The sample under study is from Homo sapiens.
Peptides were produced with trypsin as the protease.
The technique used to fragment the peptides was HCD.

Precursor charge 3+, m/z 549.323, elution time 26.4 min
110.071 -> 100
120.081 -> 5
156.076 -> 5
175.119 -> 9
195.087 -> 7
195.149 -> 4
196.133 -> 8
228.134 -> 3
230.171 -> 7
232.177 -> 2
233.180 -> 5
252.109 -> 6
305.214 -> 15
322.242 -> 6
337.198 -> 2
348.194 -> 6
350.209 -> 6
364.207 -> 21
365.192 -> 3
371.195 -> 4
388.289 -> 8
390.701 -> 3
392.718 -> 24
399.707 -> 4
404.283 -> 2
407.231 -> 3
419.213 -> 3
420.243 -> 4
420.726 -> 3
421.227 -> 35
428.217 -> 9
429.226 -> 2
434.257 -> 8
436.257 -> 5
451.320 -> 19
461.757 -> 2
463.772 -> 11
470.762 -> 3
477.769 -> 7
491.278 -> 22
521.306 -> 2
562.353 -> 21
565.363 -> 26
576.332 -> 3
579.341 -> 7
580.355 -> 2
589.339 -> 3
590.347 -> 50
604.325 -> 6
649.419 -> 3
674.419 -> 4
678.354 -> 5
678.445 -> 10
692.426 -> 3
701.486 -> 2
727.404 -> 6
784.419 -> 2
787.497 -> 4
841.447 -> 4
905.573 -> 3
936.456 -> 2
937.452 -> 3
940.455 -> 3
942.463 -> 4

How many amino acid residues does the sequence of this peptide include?
9 residues long.

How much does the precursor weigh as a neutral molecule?
In daltons, 1644.947, from (m/z − 1.00728) × 3.

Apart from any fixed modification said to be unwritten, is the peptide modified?
Yes. Modification list: a TMTpro tag on the N-terminus, oxidation on M7 and a TMTpro tag on K9.

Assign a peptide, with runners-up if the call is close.
[TMTpro]-FLPISGM[Oxidation]EK[TMTpro] (0.95)

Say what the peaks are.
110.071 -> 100 n/a
120.081 -> 5 imm F
156.076 -> 5 n/a
175.119 -> 9 n/a
195.087 -> 7 n/a
195.149 -> 4 n/a
196.133 -> 8 n/a
228.134 -> 3 n/a
230.171 -> 7 n/a
232.177 -> 2 n/a
233.180 -> 5 n/a
252.109 -> 6 n/a
305.214 -> 15 tag ion
322.242 -> 6 n/a
337.198 -> 2 n/a
348.194 -> 6 n/a
350.209 -> 6 n/a
364.207 -> 21 y3++
365.192 -> 3 n/a
371.195 -> 4 n/a
388.289 -> 8 n/a
390.701 -> 3 n/a
392.718 -> 24 y4++
399.707 -> 4 n/a
404.283 -> 2 n/a
407.231 -> 3 n/a
419.213 -> 3 n/a
420.243 -> 4 n/a
420.726 -> 3 n/a
421.227 -> 35 n/a
428.217 -> 9 n/a
429.226 -> 2 n/a
434.257 -> 8 n/a
436.257 -> 5 n/a
451.320 -> 19 y1
461.757 -> 2 n/a
463.772 -> 11 n/a
470.762 -> 3 n/a
477.769 -> 7 n/a
491.278 -> 22 n/a
521.306 -> 2 n/a
562.353 -> 21 y2-H2O
565.363 -> 26 b2
576.332 -> 3 n/a
579.341 -> 7 n/a
580.355 -> 2 y2
589.339 -> 3 n/a
590.347 -> 50 n/a
604.325 -> 6 n/a
649.419 -> 3 n/a
674.419 -> 4 n/a
678.354 -> 5 n/a
678.445 -> 10 n/a
692.426 -> 3 n/a
701.486 -> 2 n/a
727.404 -> 6 y3
784.419 -> 2 y4
787.497 -> 4 n/a
841.447 -> 4 n/a
905.573 -> 3 n/a
936.456 -> 2 n/a
937.452 -> 3 n/a
940.455 -> 3 n/a
942.463 -> 4 n/a

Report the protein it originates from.
Scavenger receptor cysteine-rich type 1 protein M130 (CD163, Q86VB7), residues 1134 to 1142.

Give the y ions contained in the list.
y1, y2, y3 and y4.